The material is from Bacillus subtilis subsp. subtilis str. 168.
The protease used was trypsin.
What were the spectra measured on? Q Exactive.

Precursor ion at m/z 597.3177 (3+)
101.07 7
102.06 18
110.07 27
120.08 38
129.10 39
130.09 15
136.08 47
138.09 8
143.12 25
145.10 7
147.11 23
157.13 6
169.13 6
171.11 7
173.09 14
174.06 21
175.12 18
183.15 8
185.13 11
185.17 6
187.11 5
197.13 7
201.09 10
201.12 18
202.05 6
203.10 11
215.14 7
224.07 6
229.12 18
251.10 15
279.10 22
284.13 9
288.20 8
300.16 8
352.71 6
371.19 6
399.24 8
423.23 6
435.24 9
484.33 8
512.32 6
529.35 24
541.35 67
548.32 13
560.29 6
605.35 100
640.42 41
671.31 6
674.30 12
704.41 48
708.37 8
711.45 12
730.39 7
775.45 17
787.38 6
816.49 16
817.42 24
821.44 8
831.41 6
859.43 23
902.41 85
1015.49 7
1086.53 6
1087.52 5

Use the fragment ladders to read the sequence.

The precursor is at m/z 597.3177, its charge is 3+, and its neutral mass is 1788.931 Da.

Stepping through the y ions from the C-terminus, beginning from water plus a proton (19.018):
y1 175.12: +156.10 = R
y2 288.20: +113.08 = L/I
y3 435.24: +147.04 = M(+15.99)
y4 548.32: +113.08 = L/I
y5 605.35: +57.03 = G
y6 704.41: +99.06 = V
y7 775.45: +71.04 = A
Mass difference, last y ion to MH+: 1014.49 = a gap (residues unknown)

b-ion series, N-terminus onward, starting at 1.007 (a proton):
b2 173.09: +172.08 = possibly A + T (order not shown)
b(n) 674.30: +501.21 = a gap (residues unknown)
b(n) 787.38: +113.08 = L/I
b(n) 902.41: +115.03 = D
b(n) 1015.49: +113.08 = L/I
b(n) 1086.53: +71.04 = A

These steps get as far as <gap 172.08><gap 501.21>LDLAVGLM(+15.99)LR, leaving the gaps open. Mass does not tell L from I, so L stands for either.

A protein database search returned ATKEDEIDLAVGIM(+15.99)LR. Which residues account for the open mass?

AT accounts for the 172.08 gap (calc. 172.085).
KEDE accounts for the 501.21 gap (calc. 501.207).
The whole peptide comes to 1788.929 Da, against 1788.931 measured.

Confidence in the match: 0.99
Annotation: 605.35: y(5) | 902.41: b(8) | 541.35: y(5)-64 | 704.41: y(6) | 640.42: y(6)-64 | 102.06: E immonium | 175.12: y(1) | 775.45: y(7) | 173.09: b(2) | 548.32: y(4) | 711.45: y(7)-64 | 674.30: b(6) | 435.24: y(3) | 300.16: int DLA | 484.33: y(4)-64 | 288.20: y(2) | 145.10: a(2) | 1015.49: b(9) | 1086.53: b(10) | 352.71: y(6)^2 | 787.38: b(7)